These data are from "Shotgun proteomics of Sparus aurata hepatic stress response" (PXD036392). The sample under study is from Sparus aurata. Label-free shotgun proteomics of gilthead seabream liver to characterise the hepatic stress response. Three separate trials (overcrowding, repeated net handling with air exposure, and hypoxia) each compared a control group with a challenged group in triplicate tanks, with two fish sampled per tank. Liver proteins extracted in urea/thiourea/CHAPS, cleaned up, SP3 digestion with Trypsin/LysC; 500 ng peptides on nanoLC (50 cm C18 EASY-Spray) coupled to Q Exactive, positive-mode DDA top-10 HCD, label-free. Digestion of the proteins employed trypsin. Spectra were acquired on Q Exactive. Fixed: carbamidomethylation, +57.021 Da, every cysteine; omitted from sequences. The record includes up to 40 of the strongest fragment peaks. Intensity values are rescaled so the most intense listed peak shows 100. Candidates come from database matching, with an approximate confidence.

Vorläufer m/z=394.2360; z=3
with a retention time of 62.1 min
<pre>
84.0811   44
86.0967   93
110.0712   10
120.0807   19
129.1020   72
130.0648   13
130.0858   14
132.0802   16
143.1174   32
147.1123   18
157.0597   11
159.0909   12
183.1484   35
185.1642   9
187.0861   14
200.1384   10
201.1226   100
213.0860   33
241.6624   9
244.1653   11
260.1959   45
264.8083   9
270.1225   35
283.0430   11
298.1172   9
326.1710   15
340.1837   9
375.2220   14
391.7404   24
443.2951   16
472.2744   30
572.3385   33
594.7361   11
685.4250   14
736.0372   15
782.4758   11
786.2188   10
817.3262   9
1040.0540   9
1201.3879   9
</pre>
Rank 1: DIGLPLEAKPK (confidence 0.99)
PTMs: none
Theoretical neutral mass: 1179.6863 Da
Error: -0.1 ppm
Backbone bonds with an ion: 6 of 10
Organism: Sparus aurata
Neutral mass: 1179.686 Da
Fragment matches:
84.08	imm(K-NH3)
86.10	imm(L/I)
129.10	y1-H2O+
130.09	y1-NH3+
147.11	y1+
201.12	a2+
244.17	y2+
340.18	int. PLE
391.74	y7++
443.30	y4+
572.34	y5+
685.43	y6+
782.48	y7+